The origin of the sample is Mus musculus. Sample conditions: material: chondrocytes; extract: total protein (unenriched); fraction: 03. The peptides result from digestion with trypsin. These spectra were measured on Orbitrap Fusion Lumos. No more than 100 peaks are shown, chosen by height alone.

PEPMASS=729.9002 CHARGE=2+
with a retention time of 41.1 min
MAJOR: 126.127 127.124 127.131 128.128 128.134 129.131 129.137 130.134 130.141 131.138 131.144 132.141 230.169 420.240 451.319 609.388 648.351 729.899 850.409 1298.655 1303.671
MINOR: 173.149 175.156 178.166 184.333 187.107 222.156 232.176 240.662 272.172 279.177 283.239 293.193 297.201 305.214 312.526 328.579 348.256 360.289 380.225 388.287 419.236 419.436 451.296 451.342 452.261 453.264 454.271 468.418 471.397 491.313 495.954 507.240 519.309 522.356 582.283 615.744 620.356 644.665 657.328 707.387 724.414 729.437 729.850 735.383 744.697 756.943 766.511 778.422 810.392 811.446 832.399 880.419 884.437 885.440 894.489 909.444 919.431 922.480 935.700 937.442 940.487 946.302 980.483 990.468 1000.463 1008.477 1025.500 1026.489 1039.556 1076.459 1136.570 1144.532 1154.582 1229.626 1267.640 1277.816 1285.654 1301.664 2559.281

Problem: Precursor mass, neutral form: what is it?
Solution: Neutral mass = 2 × (m/z − 1.00728) = 1457.786 Da.

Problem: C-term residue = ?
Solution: K, that is, lysine.

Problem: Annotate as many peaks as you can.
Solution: reporter ion = 126.13 | reporter ion = 127.12 | reporter ion = 127.13 | reporter ion = 128.13 | reporter ion = 128.13 | reporter ion = 129.13 | reporter ion = 129.14 | reporter ion = 130.13 | reporter ion = 130.14 | reporter ion = 131.14 | reporter ion = 131.14 | reporter ion = 132.14 | cleaved tag = 305.21 | b1 = 420.24 | y1 = 451.32 | a2 = 491.31 | b2 = 519.31 | y2 = 522.36 | y3 = 609.39 | a3 = 620.36 | b3 = 648.35 | y4-NH3 = 707.39 | y4 = 724.41 | parent²⁺ = 729.90 | b4 = 735.38 | y5 = 811.45 | b5-H2O = 832.40 | b5 = 850.41 | a6 = 909.44 | b6-H2O = 919.43 | y6-H2O = 922.48 | b6 = 937.44 | y6 = 940.49 | a7 = 980.48 | b7-H2O = 990.47 | b7 = 1008.48 | y7 = 1039.56

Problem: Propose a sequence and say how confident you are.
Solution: [+304.2071]-DVESDSAK[+304.2071] (very strong, 99%)

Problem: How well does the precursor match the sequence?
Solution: Taking 729.9002 as the calculated m/z, the error equals 0.0 ppm.